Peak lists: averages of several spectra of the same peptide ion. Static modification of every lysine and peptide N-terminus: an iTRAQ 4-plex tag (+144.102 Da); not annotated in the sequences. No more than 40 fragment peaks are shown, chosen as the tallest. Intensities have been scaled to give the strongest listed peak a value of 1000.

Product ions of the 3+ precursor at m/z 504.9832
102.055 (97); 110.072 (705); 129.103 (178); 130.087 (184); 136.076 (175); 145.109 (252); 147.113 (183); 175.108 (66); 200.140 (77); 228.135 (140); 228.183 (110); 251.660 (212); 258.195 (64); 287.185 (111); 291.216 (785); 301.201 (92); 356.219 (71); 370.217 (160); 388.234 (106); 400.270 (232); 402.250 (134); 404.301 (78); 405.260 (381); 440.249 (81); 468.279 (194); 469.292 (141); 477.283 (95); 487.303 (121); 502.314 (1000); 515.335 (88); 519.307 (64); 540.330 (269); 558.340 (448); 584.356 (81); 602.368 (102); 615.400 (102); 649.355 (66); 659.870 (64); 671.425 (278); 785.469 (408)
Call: AAISALNILPNK
How sure: 99%
Intensity explained: 62%
Backbone bonds with an ion: 10 of 11
Peaks accounted for: 145.109 intact tag | 200.140 int LN-CO | 228.135 int LN | 251.660 y3++ | 287.185 b2 | 291.216 y1 | 388.234 y2-NH3 | 400.270 b3 | 405.260 y2 | 469.292 b4-H2O | 487.303 b4 | 502.314 y3 | 540.330 b5-H2O | 558.340 b5 | 615.400 y4 | 671.425 b6 | 785.469 b7

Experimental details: This one is from Plasmodium falciparum. Which fragmentation method? HCD.